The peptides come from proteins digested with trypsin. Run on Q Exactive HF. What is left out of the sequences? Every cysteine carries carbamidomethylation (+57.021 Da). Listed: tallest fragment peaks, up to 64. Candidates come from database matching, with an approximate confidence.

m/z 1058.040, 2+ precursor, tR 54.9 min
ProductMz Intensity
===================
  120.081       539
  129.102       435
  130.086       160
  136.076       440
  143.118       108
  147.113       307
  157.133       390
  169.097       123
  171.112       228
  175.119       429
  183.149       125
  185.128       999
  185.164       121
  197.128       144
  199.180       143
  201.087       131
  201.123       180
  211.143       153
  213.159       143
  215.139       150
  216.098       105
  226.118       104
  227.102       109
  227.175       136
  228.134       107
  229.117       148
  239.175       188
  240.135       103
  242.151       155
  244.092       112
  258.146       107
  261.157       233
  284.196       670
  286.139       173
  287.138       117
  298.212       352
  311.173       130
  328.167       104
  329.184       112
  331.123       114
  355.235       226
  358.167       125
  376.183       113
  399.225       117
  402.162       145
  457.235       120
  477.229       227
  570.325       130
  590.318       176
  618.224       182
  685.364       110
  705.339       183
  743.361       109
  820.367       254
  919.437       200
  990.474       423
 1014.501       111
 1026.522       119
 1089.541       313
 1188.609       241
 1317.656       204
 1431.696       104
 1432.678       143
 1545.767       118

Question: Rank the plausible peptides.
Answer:
1) ALVASGADLEVVAVN[Deamidated]DLTDNK	confident, 99%

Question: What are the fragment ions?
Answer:
- 129.102: y1-H2O
- 130.086: y1-NH3
- 143.118: VA-CO internal
- 147.113: y1
- 157.133: a2
- 171.112: VA internal
- 185.128: b2
- 185.164: LV-CO internal
- 197.128: LT-H2O internal
- 201.123: DL-CO internal
- 213.159: LV internal
- 215.139: LT internal
- 216.098: ASG internal
- 229.117: DL internal
- 240.135: VAS-H2O internal
- 244.092: GAD internal
- 258.146: VAS internal
- 261.157: y2
- 284.196: b3
- 286.139: AVN[Deamidated] internal
- 287.138: ASGA internal
- 331.123: TDN internal
- 355.235: b4
- 358.167: y3-H2O
- 376.183: y3
- 399.225: EVVA internal
- 477.229: y4
- 570.325: b7
- 590.318: y5
- 705.339: y6
- 820.367: y7
- 919.437: y8
- 990.474: y9
- 1089.541: y10
- 1188.609: y11
- 1317.656: y12
- 1545.767: y14